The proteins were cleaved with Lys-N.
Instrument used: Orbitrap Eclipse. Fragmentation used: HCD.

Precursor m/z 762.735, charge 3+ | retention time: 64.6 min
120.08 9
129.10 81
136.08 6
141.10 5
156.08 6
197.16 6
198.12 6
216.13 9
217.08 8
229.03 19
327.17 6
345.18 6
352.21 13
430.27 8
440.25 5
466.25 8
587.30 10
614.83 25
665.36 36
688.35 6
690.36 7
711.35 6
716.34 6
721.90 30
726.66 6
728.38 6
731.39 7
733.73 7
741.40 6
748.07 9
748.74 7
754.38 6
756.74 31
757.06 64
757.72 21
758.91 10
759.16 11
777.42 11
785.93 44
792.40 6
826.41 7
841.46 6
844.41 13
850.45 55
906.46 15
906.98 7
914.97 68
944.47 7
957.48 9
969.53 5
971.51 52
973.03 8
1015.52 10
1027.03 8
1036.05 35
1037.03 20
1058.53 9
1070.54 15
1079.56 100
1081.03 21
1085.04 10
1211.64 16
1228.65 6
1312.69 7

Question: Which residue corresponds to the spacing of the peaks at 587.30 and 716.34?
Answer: Observed difference: 129.04. Matching residue: glutamate (E). Residue mass: 129.04.

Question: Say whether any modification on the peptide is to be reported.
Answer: Negative.

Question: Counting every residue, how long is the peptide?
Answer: 20 residues in total.

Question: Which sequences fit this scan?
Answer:
1. KSELEEQLTPVAEETRARLS [99%]

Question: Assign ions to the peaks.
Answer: 352.21 (y(6)^2), 1228.65 (y(11)), 614.83 (y(11)^2), 665.36 (y(12)^2), 721.90 (y(13)^2), 785.93 (y(14)^2), 850.45 (y(15)^2), 914.97 (y(16)^2), 971.51 (y(17)^2), 1036.05 (y(18)^2), 1079.56 (y(19)^2), 216.13 (b(2)), 345.18 (b(3)), 587.30 (b(5)), 716.34 (b(6)), 844.41 (b(7)), 957.48 (b(8)), 1058.53 (b(9)), 792.40 (b(14)^2), 944.47 (y(8)-NH3), 1015.52 (y(9)-NH3), 1211.64 (y(11)-NH3), 1312.69 (y(12)-NH3), 777.42 (y(14)-NH3^2), 841.46 (y(15)-H2O^2), 906.46 (y(16)-NH3^2), 1027.03 (y(18)-H2O^2), 1070.54 (y(19)-H2O^2), 198.12 (b(2)-H2O), 327.17 (b(3)-H2O), 440.25 (b(4)-H2O), 826.41 (b(7)-H2O), 688.35 (a(6)), 756.74 (parent-H2O^3), 757.06 (parent-NH3^3), 217.08 (int. SE)

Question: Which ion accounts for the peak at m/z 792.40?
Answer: The signal at m/z 792.40 corresponds to b(14)^2, namely the first 14 residues (KSELEEQLTPVAEE), charge 2+.

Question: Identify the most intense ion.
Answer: Peak at m/z 1079.56, assigned y(19)^2: the last 19 residues (SELEEQLTPVAEETRARLS), charge 2+.

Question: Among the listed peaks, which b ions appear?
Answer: b2, b3, b5, b6, b7, b8, b9 and b14.